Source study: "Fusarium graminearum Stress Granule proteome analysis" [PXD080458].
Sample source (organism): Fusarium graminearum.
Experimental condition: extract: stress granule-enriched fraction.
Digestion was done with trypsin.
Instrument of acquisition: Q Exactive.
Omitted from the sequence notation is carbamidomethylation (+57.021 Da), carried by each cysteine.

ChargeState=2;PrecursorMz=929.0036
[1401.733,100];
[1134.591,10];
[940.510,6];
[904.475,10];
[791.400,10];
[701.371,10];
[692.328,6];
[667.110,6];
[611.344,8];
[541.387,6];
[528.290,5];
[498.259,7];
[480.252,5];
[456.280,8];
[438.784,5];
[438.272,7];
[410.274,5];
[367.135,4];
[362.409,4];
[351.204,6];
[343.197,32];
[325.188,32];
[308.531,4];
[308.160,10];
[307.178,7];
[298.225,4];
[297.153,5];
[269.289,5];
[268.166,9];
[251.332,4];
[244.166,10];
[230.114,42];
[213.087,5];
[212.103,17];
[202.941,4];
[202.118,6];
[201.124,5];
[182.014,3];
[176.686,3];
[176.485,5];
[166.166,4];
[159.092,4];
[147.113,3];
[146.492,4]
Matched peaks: 147.11: y(1); 244.17: y(2); 692.33: y(6); 791.40: y(7); 904.48: y(8); 1134.59: y(10); 1401.73: y(13); 701.37: y(13)(2+); 230.11: b(2); 343.20: b(3); 456.28: b(4); 212.10: b(2)-H2O; 213.09: b(2)-NH3; 325.19: b(3)-H2O; 438.27: b(4)-H2O; 202.12: a(2); 268.17: IPG internal; 498.26: PGLTE internal; 611.34: PGLTEI internal
ID: QTLIPGLTEIVETMSPK
Estimated probability: 0.99
Modified residues: none | Mass error: -2.1 ppm | Bond coverage: 9 of 16 | Protein match: Homoserine kinase (FUG_LOCUS35087, A0A2H3FFC8) | Species: Gibberella zeae | Measured neutral mass: 1855.993 Da